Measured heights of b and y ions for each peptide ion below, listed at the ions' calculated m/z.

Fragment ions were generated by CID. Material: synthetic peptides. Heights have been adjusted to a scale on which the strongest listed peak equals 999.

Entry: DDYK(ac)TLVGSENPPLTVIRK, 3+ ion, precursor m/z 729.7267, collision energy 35
(231.061,10) (b2)
(394.124,40) (b3)
(413.779,20) (y7²⁺)
(416.298,20) (y3)
(462.305,120) (y8²⁺)
(515.366,20) (y4)
(519.327,30) (y9²⁺)
(564.230,120) (b4)
(583.848,60) (y10²⁺)
(616.414,30) (y5)
(627.364,160) (y11²⁺)
(655.875,899) (y12²⁺)
(665.278,70) (b5)
(681.315,60) (b12²⁺)
(705.409,539) (y13²⁺)
(761.951,340) (y14²⁺)
(778.362,80) (b6)
(812.475,999) (y15²⁺)
(826.551,20) (y7)
(836.907,20) (b15²⁺)
(877.430,140) (b7)
(897.528,420) (y16²⁺)
(923.604,20) (y8)
(934.452,60) (b8)
(979.060,80) (y17²⁺)
(1021.034,10) (b18²⁺)
(1021.484,20) (b9)
(1166.689,10) (y10)
(1264.569,10) (b11)

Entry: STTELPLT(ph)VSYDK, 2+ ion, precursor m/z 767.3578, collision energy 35
(262.140,20) (y2)
(419.177,80) (b4)
(425.203,80) (y3)
(501.731,20) (y8²⁺)
(512.235,440) (y4)
(532.261,150) (b5)
(558.273,30) (y9²⁺)
(611.304,70) (y5)
(622.794,30) (y10²⁺)
(673.318,450) (y11²⁺)
(723.842,80) (y12²⁺)
(742.398,40) (b7)
(792.318,70) (y6)
(905.402,50) (y7)
(1002.454,999) (y8)
(1022.481,90) (b9)
(1109.513,30) (b10)
(1115.538,230) (y9)
(1272.576,20) (b11)
(1345.629,10) (y11)
(1387.603,20) (b12)

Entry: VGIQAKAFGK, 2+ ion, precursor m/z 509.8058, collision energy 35
(147.113,20) (y1)
(157.097,10) (b2)
(204.134,100) (y2)
(270.181,80) (b3)
(275.671,10) (y5²⁺)
(299.190,60) (b6²⁺)
(311.190,20) (y6²⁺)
(351.203,140) (y3)
(375.219,190) (y7²⁺)
(398.240,70) (b4)
(408.242,60) (b8²⁺)
(422.240,260) (y4)
(431.761,639) (y8²⁺)
(436.753,40) (b9²⁺)
(460.272,999) (y9²⁺)
(469.277,130) (b5)
(550.335,240) (y5)
(597.372,50) (b6)
(621.372,629) (y6)
(668.409,80) (b7)
(749.430,450) (y7)
(815.477,150) (b8)
(862.515,50) (y8)
(872.499,120) (b9)
(919.536,60) (y9)

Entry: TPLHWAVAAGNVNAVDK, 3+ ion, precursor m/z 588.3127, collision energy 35
(199.108,20) (b2)
(262.140,102) (y2)
(312.192,20) (b3)
(318.169,20) (b5²⁺)
(323.182,20) (y6²⁺)
(353.687,31) (b6²⁺)
(361.208,51) (y3)
(380.203,82) (y7²⁺)
(403.221,173) (b7²⁺)
(408.714,102) (y8²⁺)
(432.245,71) (y4)
(438.740,408) (b8²⁺)
(444.233,235) (y9²⁺)
(449.251,31) (b4)
(474.259,999) (b9²⁺)
(479.751,255) (y10²⁺)
(502.769,235) (b10²⁺)
(529.285,102) (y11²⁺)
(546.288,550) (y5)
(559.791,581) (b11²⁺)
(564.804,122) (y12²⁺)
(609.325,500) (b12²⁺)
(635.330,51) (b5)
(645.357,235) (y6)
(657.844,92) (y13²⁺)
(666.346,184) (b13²⁺)
(701.865,173) (b14²⁺)
(706.367,143) (b6)
(726.373,61) (y14²⁺)
(751.399,428) (b15²⁺)
(759.400,418) (y7)
(782.915,61) (y15²⁺)
(805.436,235) (b7)
(808.913,194) (b16²⁺)
(816.421,877) (y8)
(831.442,51) (y16²⁺)
(876.473,184) (b8)
(887.458,194) (y9)
(947.510,112) (b9)
(958.495,102) (y10)
(1004.531,61) (b10)
(1118.574,20) (b11)